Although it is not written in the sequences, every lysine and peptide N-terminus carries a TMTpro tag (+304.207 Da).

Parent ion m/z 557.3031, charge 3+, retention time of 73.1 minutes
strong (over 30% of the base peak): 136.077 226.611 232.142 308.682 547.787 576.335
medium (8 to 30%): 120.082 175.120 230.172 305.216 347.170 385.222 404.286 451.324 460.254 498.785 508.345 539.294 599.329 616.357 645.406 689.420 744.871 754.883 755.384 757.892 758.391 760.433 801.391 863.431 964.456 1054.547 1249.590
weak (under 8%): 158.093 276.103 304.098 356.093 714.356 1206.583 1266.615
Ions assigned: 136.077 = Y immonium | 158.093 = y1-NH3 | 175.120 = y1 | 232.142 = y2 | 305.216 = whole tag | 308.682 = y5^2 | 347.170 = y3 | 385.222 = internal DLR | 404.286 = b1 | 547.787 = y9^2 | 576.335 = b3 | 599.329 = y5-NH3 | 616.357 = y5 | 689.420 = b4 | 714.356 = y6-NH3 | 801.391 = y7-NH3 | 964.456 = y8-NH3 | 1054.547 = b7 | 1249.590 = y11-NH3 | 1266.615 = y11
Suggested sequence: VGDLYSDLRDGR (0.99)
Modifications: only the fixed ones
Matched intensity: 70%
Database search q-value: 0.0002
Observed mass: 1668.887 Da

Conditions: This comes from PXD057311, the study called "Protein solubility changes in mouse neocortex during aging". The sample was prepared from Mus musculus. Recorded for this sample: run type: fraction series; material: neocortex; fraction: basic pH fraction 64. The peptides result from digestion with trypsin. How were the spectra acquired? On Orbitrap Exploris 480, using HCD.